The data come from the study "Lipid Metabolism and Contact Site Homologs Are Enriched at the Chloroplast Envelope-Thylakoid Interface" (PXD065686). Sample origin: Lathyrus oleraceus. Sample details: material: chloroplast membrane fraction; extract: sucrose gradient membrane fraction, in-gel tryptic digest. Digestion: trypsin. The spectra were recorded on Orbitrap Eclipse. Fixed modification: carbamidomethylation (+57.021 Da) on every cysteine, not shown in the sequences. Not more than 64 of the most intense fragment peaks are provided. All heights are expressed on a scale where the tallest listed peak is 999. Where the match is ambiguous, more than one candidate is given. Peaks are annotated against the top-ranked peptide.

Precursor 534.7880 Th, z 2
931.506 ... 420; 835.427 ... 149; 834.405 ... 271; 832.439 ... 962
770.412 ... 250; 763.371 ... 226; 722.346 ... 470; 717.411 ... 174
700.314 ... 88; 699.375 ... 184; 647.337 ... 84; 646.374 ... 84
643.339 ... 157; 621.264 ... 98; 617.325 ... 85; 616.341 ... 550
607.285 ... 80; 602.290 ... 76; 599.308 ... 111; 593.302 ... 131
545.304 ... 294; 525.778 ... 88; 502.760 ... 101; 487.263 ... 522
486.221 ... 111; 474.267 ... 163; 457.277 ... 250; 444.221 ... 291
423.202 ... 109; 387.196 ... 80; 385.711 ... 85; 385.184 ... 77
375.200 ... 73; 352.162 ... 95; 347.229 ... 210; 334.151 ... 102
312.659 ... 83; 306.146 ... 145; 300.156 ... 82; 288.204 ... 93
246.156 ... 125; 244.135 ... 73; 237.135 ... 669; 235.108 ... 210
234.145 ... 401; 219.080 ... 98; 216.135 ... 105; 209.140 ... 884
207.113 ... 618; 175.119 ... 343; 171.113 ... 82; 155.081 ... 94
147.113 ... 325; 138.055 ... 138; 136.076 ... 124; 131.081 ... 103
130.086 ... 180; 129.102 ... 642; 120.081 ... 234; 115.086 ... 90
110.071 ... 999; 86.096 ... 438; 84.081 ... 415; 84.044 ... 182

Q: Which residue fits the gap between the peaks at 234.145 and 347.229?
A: Between the peaks lies a gap of 113.084, matching leucine or isoleucine (L/I), for which the residue mass is 113.084.

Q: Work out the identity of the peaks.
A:
84.04: immonium E-H2O
84.08: immonium K-NH3
86.10: immonium L/I
110.07: immonium H
129.10: y1-H2O
130.09: y1-NH3
147.11: y1
171.11: internal LG
209.14: a2
216.14: y2-H2O
234.15: y2
237.14: b2
300.16: internal DAL
334.15: b3-H2O
347.23: y3
352.16: b3
423.20: b4
525.78: p-H2O++
593.30: b6
646.37: y6
717.41: y7
722.35: b7
832.44: y8
835.43: b8
931.51: y9

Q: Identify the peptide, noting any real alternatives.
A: HVDALGELSK, 0.99

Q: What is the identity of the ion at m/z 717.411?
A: The identity of the m/z 717.411 peak is y7: the last 7 residues (ALGELSK), charge 1+.

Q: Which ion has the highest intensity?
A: mz=110.071; ion=immonium H; description=the immonium ion of histidine

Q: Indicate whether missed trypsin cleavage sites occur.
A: No missed sites.